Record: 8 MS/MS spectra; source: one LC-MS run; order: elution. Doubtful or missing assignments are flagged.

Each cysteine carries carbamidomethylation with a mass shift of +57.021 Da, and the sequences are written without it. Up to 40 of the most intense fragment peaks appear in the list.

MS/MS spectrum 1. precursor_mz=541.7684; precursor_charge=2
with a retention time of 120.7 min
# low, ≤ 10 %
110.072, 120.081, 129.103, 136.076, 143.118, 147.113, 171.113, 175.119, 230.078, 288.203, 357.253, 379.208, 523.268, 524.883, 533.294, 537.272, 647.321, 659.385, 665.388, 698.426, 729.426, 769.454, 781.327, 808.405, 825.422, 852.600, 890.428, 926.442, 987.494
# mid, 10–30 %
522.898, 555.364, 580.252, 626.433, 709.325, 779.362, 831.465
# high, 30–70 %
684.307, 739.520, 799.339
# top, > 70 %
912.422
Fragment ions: 175.119 y1; 379.208 y3; 684.307 y5; 799.339 y6; 912.422 y7; 171.113 b2; 580.252 y4-NH3; 781.327 y6-H2O; 143.118 a2; 120.081 immonium F
Match: AVLDSW(diox)FGR
Reliability: 90%
Mass error: +2.8 ppm | Explained intensity: 50% | Cleavages seen: 5 of 8 | Order not fixed by the main ion series: A1-V2, S5-W6, F7-G8

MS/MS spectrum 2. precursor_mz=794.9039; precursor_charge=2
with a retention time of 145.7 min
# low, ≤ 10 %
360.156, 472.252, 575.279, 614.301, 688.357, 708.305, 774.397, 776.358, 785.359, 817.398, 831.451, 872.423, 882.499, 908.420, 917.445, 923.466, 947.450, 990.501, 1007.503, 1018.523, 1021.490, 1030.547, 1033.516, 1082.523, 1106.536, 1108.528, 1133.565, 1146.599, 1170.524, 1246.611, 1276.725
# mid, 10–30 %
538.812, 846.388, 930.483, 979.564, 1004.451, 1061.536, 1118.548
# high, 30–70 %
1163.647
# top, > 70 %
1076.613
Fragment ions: 575.279 y5; 688.357 y6; 817.398 y7; 930.483 y8; 1061.536 y9; 1118.548 y10; 1246.611 y11
Match: EVIQGMLELSPTDR with an M+1 precursor
Reliability: 85%
Competing matches: something else [15%]
Explained intensity: 18% | Cleavages seen: 7 of 13 | Order not fixed by the main ion series: E1-I3, S10-R14

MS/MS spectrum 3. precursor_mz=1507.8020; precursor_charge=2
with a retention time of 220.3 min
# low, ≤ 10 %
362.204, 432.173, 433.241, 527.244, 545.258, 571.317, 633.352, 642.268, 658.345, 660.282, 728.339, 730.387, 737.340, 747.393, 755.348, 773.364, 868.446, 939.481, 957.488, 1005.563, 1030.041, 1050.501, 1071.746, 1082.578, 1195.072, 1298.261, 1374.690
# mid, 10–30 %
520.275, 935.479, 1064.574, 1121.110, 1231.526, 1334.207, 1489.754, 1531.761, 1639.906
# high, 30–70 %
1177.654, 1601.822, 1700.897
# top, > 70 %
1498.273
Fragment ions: 362.204 y3; 433.241 y4; 520.275 y5; 633.352 y6; 747.393 y7; 935.479 y9; 1050.501 y10; 1374.690 y13; 1601.822 y15; 1700.897 y16; 1064.574 y21++; 1121.110 y22++; 1177.654 y23++; 545.258 b5; 660.282 b6; 773.364 b7; 957.488 b9; 1639.906 b16; 730.387 y7-NH3; 527.244 b5-H2O; 642.268 b6-H2O; 755.348 b7-H2O; 868.446 b8-H2O; 939.481 b9-H2O; 1498.273 precursor-H2O++; 432.173 internal STQD
Match: EVSTQDLLAATALVARPQVDTSNLSASQK with an M+1 precursor
Reliability: 99%
Explained intensity: 77% | Cleavages seen: 15 of 28 | Order not fixed by the main ion series: E1-Q5, A10-L13, A15-R16, P17-V19, T21-S22, S27-K29

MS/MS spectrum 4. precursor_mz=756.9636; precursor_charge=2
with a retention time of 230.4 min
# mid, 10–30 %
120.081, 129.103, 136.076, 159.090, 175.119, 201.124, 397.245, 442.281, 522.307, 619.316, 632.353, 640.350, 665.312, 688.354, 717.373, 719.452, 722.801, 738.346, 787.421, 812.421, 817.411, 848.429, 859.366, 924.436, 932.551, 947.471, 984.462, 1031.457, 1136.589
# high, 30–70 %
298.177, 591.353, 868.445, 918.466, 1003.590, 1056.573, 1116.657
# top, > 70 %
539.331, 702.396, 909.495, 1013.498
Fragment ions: 591.353 y5; 719.452 y6; 932.551 y8; 1003.590 y9; 1116.657 y10; 298.177 b3; 397.245 b4; 129.103 y1-H2O; 120.081 immonium F
Match: (fo)-AVVVLANVKPFTVK
Reliability: 25%
Competing matches: something else [75%]

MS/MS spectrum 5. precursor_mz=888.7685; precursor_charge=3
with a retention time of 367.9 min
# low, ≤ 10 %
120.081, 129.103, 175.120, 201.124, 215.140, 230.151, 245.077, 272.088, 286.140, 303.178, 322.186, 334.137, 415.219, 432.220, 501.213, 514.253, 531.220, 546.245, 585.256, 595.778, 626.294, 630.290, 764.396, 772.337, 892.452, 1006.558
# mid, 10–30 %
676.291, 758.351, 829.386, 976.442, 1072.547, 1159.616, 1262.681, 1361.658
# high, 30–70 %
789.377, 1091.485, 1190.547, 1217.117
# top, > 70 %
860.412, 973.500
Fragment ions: 175.120 y1; 303.178 y2; 432.220 y3; 676.291 y5; 789.377 y6; 860.412 y7; 973.500 y8; 1361.658 y12; 531.220 b4; 630.290 b5; 758.351 b6; 829.386 b7; 976.442 b8; 1091.485 b9; 1190.547 b10; 201.124 internal IS; 245.077 internal ED; 415.219 internal DVIS; 120.081 immonium F
Match: NPEW(kyn)VQAFDVISDSVIAIEDEQR
Reliability: 85%
Competing matches: something else [15%]
Mass error: +4.6 ppm | Explained intensity: 74% | Cleavages seen: 15 of 22 | Order not fixed by the main ion series: N1-W4, S12-V15, E19-D20

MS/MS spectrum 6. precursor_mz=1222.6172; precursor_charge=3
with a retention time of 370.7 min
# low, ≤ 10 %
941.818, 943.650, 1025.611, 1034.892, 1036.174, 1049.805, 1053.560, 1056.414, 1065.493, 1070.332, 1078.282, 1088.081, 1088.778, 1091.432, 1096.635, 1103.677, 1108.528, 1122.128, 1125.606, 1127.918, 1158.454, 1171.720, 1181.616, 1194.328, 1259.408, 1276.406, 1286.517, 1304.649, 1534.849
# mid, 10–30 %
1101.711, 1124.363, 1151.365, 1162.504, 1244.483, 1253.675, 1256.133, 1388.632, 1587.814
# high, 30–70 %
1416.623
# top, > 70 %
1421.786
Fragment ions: 1053.560 y9; 1253.675 y11; 1421.786 y13; 1534.849 y14; 1416.623 b13; 1065.493 b20++
Match: DTATQEGREEEAVPGLSPDFLPASLSSSFFPLLR with an M+2 precursor
Reliability: 60%
Competing matches: something else [40%]

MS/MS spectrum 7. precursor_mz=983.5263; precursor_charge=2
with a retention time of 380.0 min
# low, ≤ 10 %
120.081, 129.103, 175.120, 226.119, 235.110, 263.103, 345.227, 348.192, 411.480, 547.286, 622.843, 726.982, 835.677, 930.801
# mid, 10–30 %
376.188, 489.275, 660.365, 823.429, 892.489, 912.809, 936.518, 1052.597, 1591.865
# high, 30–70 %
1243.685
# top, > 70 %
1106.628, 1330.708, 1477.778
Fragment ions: 175.120 y1; 345.227 y3; 547.286 y5; 660.365 y6; 823.429 y7; 936.518 y8; 1106.628 y10; 1243.685 y11; 1330.708 y12; 1477.778 y13; 263.103 b2; 376.188 b3; 489.275 b4; 235.110 a2; 348.192 a3; 120.081 immonium F
Match: (fo)-SFLLFSHGLLYLSDLGR
Reliability: 60%
Competing matches: S(fo)FLLFSHGLLYLSDLGR [25%]; something else [15%]

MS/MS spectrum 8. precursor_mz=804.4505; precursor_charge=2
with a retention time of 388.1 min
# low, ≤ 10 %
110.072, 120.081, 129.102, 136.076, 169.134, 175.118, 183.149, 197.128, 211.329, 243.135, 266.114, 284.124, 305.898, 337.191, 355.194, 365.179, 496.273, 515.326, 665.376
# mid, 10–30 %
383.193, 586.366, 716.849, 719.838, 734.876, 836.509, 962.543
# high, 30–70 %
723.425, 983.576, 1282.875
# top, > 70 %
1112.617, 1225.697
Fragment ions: 175.118 y1; 515.326 y4; 586.366 y5; 723.425 y6; 836.509 y7; 983.576 y8; 1112.617 y9; 1225.697 y10; 284.124 b3; 383.193 b4; 496.273 b5; 266.114 b3-H2O; 365.179 b4-H2O; 355.194 a4; 169.134 internal PV-CO; 197.128 internal PV; 243.135 internal LE; 110.072 immonium H; 120.081 immonium F
Match: (fo)-ASPVLEFLHALVQR
Reliability: 60%
Competing matches: AS(fo)PVLEFLHALVQR [25%]; something else [15%]

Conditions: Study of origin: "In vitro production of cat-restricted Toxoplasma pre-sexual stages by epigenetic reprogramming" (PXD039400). The study's record names Homo sapiens and Toxoplasma gondii RH. Recorded for this sample: strain: RH AP2XII-1 mAID / AP2XI-2 mAID; material: infected human foreskin fibroblast cells; genotype: AP2XII-1 and AP2XI-2 conditional double knockdown (auxin-inducible degron); treatment: indole-3-acetic acid (AP2 depletion); time: 48 h; medium: DMEM with 10% fetal bovine serum. The peptides come from proteins digested with trypsin. The mass spectrometer used for acquisition was Q Exactive HF.